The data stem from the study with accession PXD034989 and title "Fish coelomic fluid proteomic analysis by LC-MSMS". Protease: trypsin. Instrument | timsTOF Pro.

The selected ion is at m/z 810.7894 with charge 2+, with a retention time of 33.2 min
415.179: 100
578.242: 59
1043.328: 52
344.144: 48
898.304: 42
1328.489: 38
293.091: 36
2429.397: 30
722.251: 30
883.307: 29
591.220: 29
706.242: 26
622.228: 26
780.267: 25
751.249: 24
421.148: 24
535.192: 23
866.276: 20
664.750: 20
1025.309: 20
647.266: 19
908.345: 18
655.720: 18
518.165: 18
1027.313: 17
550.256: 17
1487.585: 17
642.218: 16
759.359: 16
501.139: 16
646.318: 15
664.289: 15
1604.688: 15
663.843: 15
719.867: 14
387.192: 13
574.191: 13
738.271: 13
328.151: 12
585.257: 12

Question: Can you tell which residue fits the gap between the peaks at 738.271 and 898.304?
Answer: The interval measures 160.033 and matches cysteine (C) with carbamidomethylation, residue mass 160.031.

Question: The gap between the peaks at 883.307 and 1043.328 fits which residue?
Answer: The separation is 160.021, consistent with cysteine (C) with carbamidomethylation at residue mass 160.031.

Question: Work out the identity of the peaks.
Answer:
293.09: y2 +C(cam)N
421.15: y3 +Q
535.19: y4 +N
622.23: y5 +S
883.31: y7 +C(cam)T
1043.33: y8 +C(cam)
344.14: b3 +DID
415.18: b4 +A
578.24: b5 +Y
738.27: b6 +C(cam)
898.30: b7 +C(cam)
1328.49: b11
518.17: y4-17
706.24: y6-17
866.28: y7-17
1025.31: y8-18

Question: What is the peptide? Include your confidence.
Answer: {"DIDAYC(cam)C(cam)TSNQC(cam)N": "firm, 99%"}